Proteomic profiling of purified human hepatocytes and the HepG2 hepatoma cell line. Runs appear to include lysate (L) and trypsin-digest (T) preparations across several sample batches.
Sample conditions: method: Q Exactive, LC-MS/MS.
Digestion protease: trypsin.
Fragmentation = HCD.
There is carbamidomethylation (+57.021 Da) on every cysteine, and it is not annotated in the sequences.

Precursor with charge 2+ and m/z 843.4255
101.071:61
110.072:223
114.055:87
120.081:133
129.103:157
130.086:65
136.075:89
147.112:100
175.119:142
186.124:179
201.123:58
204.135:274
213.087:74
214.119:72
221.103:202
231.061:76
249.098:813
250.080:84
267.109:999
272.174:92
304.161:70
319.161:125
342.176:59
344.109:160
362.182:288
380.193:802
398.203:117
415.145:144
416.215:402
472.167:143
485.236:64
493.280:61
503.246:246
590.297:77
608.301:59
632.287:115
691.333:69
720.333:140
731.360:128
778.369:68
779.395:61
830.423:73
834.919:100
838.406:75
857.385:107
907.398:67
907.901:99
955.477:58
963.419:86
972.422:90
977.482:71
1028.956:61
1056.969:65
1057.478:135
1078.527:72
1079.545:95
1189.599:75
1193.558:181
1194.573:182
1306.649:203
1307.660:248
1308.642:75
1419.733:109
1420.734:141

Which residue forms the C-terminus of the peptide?
The residue is lysine (K).

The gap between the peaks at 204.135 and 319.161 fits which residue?
The match is asparagine (N) with deamidation: gap 115.026, residue mass 115.027.

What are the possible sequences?
EHIIDTFVVESPN[Deamidated]GK
Confidence in the match: confident, 99%
Other possibilities: -

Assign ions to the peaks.
147.11	y1
204.14	y2
319.16	y3
416.22	y4
503.25	y5
632.29	y6
731.36	y7
830.42	y8
977.48	y9
1078.53	y10
1193.56	y11
1306.65	y12
1419.73	y13
267.11	b2
380.19	b3
493.28	b4
608.30	b5
955.48	b8
129.10	y1-H2O
130.09	y1-NH3
186.12	y2-H2O
398.20	y4-H2O
485.24	y5-H2O
249.10	b2-H2O
362.18	b3-H2O
590.30	b5-H2O
691.33	b6-H2O
838.41	b7-H2O
834.92	precursor-NH3(2+)
213.09	int(PN[Deamidated])
110.07	imm. H
120.08	imm. F
1307.66	y12 M+1
1420.73	y13 M+1

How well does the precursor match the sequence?
Calc. m/z 843.4227, error +3.3 ppm.

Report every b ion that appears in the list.
b2, b3, b4, b5 and b8.

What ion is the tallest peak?
That's b2 at m/z 267.109, in other words the first 2 residues (EH), charge 1+.

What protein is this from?
Glycylpeptide N-tetradecanoyltransferase 2 (NMT2, O60551), residues 381 to 395.